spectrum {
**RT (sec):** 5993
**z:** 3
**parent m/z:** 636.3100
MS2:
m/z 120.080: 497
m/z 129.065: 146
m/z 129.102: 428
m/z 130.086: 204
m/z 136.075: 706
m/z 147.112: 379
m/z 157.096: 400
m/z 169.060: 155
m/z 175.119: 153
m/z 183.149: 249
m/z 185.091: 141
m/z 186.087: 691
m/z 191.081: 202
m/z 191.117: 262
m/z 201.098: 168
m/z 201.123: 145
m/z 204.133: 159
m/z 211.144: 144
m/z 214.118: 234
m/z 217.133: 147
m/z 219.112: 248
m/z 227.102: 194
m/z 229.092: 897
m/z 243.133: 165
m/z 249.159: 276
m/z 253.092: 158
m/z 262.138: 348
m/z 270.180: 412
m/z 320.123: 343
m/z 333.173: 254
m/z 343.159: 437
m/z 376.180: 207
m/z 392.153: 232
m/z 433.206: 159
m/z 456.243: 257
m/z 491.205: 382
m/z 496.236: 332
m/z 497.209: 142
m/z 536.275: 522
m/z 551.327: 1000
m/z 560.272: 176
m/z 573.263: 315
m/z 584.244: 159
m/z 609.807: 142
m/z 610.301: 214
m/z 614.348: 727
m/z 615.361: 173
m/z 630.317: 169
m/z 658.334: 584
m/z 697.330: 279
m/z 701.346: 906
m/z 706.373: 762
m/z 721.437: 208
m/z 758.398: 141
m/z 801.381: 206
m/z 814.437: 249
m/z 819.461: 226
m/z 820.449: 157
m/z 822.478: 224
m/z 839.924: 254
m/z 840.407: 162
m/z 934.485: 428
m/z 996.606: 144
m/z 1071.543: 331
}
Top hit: [+43.0058]-GQYISPFHDIPIYADK
P(correct): 90%
Mods: carbamylation on the N-terminus | Matched intensity: 41% | From protein: Inorganic pyrophosphatase (PPA1, Q15181) | Residues: 26-41 | Organism: Homo sapiens | Stretches of unproven order: G1-Q2, I4-S5, P11-I12
Peaks accounted for: 120.080 imm(F); 129.102 y1-H2O; 130.086 y1-NH3; 136.075 imm(Y); 147.112 y1; 201.098 a2; 229.092 b2; 262.138 y2; 333.173 y3; 392.153 b3; 496.236 y4; 497.209 int PFHD; 536.275 y9++; 560.272 int PIYAD; 609.807 y10++; 658.334 y11++; 706.373 y6; 758.398 y13++; 819.461 y7; 839.924 y14++; 934.485 y8; 1071.543 y9

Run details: This sample is of Homo sapiens origin. Sample details: run type: fraction series; strain: HEK293; material: cells; dose: 1 mg peptide; fraction: 01. The proteins had been digested by trypsin. How were the ions fragmented? By HCD.